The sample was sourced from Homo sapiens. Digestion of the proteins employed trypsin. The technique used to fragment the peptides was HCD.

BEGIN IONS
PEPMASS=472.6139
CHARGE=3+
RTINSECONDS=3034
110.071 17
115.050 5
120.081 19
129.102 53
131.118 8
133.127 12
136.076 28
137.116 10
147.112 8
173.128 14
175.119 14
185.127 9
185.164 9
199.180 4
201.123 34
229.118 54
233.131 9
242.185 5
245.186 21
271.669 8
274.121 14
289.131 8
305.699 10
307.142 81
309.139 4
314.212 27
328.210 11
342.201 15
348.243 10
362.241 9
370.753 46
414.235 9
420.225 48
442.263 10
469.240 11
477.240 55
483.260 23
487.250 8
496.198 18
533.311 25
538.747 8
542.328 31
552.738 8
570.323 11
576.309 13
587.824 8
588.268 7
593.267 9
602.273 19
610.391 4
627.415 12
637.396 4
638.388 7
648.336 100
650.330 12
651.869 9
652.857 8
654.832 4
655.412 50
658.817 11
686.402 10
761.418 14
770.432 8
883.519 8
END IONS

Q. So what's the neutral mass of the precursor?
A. Using (m/z − 1.00728) × 3, the mass is 1414.820 Da.

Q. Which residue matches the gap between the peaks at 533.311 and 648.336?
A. A residue mass of 115.027, that of aspartate (D), matches the observed gap of 115.025.

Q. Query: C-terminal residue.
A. Lysine (K).

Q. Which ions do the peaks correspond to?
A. y1 +K = 147.112, y2 +C[+57.0215] = 307.142, y3 +I = 420.225, y4 +I = 533.311, y5 +D = 648.336, y6 +I = 761.418, y10^2+ = 587.824, y11^2+ +K = 651.869, b2 +IK = 242.185, b5 +KGD = 542.328, b5^2+ = 271.669, b6 +I = 655.412, b6^2+ = 328.210, b8 +ID = 883.519, b8^2+ = 442.263, y1-H2O = 129.102, y2-H2O = 289.131, b6-H2O = 637.396, b6-NH3 = 638.388, a6 = 627.415, DII internal = 342.201, KGDI internal = 414.235

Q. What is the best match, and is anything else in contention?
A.
1) IKKGDIIDIIC[+57.0215]K: confident, 99%

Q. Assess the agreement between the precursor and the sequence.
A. That is an error of -1.3 ppm, since the calculated m/z is 472.6145.

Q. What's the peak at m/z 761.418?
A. That peak, m/z 761.418, is y6: the last 6 residues (IDIICK), charge 1+.

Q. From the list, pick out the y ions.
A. y1, y2, y3, y4, y5, y6, y10 and y11.